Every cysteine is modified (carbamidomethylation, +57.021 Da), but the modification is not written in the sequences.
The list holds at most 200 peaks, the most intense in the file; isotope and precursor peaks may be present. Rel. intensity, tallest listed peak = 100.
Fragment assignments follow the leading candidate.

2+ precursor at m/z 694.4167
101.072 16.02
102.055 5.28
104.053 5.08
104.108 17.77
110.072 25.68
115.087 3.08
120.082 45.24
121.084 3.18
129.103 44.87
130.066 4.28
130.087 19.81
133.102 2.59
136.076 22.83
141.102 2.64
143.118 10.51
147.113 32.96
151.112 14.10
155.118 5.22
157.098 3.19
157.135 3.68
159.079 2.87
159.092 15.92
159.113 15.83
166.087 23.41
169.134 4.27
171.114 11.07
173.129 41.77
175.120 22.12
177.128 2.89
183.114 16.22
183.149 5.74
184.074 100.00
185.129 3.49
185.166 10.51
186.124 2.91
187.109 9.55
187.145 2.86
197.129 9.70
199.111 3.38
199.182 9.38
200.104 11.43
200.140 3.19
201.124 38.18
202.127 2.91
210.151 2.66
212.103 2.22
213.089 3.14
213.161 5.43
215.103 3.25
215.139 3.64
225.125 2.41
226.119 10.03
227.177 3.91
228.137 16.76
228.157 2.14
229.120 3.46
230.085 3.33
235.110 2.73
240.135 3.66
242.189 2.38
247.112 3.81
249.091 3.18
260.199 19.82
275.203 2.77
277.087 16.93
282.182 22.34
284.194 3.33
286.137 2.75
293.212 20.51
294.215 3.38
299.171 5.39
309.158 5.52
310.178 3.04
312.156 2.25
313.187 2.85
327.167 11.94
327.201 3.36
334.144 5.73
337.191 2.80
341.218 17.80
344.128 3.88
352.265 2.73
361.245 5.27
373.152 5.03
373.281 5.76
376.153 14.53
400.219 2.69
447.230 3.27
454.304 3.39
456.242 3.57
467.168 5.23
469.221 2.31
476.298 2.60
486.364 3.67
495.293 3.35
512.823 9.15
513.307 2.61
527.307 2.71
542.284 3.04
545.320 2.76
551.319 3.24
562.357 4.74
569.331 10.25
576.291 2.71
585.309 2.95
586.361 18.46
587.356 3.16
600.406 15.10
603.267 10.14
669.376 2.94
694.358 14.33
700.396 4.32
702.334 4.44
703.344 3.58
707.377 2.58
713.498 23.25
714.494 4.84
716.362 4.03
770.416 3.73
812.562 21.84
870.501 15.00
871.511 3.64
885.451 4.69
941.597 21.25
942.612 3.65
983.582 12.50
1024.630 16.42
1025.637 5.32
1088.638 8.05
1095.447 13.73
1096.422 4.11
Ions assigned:
  147.113 y1 +K
  260.199 y2 +L
  373.281 y3 +L
  486.364 y4 +L
  600.406 y5 +N
  713.498 y6 +I
  812.562 y7 +V
  941.597 y8 +E
  1088.638 y9 +M(ox)
  201.124 b2 +LS
  447.230 b4 +VM(ox)
  129.103 y1-H2O
  130.087 y1-NH3
  242.189 y2-H2O
  183.114 b2-H2O
  282.182 b3-H2O
  770.416 b7-H2O
  885.451 b8-NH3
  173.129 a2
  327.201 int(VIN)
  334.144 int(SVM(ox))
  341.218 int(INL)
  376.153 int(VM(ox)E)
  454.304 int(INLL)
  102.055 E immonium
  104.053 M immonium
  202.127 b2 M+1
Leading candidate: LSVM(ox)EVINLLLK - 0.99
Mods: oxidation on M4 | Monoisotopic mass: 1386.8156 Da | Precursor error: +2.3 ppm | Bond coverage: 10 of 11 | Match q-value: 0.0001 | From protein: Uncharacterized protein (NCU02494, Q7SG70) | Residues: 2177-2188 | Stretches of unproven order: L1-S2

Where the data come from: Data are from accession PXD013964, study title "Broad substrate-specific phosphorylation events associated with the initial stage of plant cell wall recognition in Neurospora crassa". The sample was prepared from Neurospora crassa. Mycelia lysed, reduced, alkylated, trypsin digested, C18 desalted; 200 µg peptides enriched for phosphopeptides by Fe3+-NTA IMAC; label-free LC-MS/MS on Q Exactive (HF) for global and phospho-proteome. Recorded for this sample: strain: FGSC 2489; genotype: wild type; medium: Vogel's salts, pre-grown on 2% sucrose; treatment: D-xylose; dose: 2 mM; time: 2 minute. Proteolysis: trypsin.